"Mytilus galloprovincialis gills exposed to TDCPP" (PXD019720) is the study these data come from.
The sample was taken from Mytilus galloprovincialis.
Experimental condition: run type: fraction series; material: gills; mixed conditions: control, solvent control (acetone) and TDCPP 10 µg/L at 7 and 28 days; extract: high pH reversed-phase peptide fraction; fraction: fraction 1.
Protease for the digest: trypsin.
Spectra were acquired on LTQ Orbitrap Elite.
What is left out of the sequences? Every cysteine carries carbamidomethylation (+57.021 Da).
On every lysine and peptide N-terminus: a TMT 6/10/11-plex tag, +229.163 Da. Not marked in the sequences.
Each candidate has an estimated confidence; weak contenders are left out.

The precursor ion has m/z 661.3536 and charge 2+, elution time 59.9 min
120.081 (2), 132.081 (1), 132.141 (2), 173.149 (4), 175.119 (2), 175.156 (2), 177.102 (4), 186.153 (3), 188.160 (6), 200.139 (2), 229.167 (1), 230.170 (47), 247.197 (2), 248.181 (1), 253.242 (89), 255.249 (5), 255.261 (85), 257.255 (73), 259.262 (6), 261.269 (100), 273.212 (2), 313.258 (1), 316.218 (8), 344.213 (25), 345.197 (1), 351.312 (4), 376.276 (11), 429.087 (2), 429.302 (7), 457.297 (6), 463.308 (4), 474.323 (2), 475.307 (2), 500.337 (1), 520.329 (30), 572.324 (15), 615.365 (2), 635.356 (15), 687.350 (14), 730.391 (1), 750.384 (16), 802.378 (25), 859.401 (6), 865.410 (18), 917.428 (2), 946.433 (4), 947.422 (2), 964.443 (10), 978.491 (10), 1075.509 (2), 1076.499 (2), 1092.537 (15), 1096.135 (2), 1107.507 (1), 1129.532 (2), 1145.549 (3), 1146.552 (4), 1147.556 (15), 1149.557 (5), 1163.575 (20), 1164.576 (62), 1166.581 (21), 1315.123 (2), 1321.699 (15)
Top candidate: NIDDDGSK [0.99]
Modifications: only the fixed ones | Molecular formula: C49[13C]8H94N12[15N]2O21 | Precursor mass error: -0.0 ppm | Intensity explained: 32% | Backbone bonds with an ion: 7 of 7 | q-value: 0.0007 | Protein match: EF-hand domain-containing protein (MGAL_10B017415, A0A8B6ELY9) | Location: 4-11 | Taxon: Mytilus galloprovincialis | Neutral mass: 1320.693 Da | Stretches of unproven order: none
Fragment assignments: 230.170: intact tag, 316.218: a1, 344.213: b1, 376.276: y1, 429.302: a2, 457.297: b2, 463.308: y2, 520.329: y3, 572.324: b3, 635.356: y4, 687.350: b4, 750.384: y5, 802.378: b5, 859.401: b6, 865.410: y6, 946.433: b7, 978.491: y7, 1321.699: precursor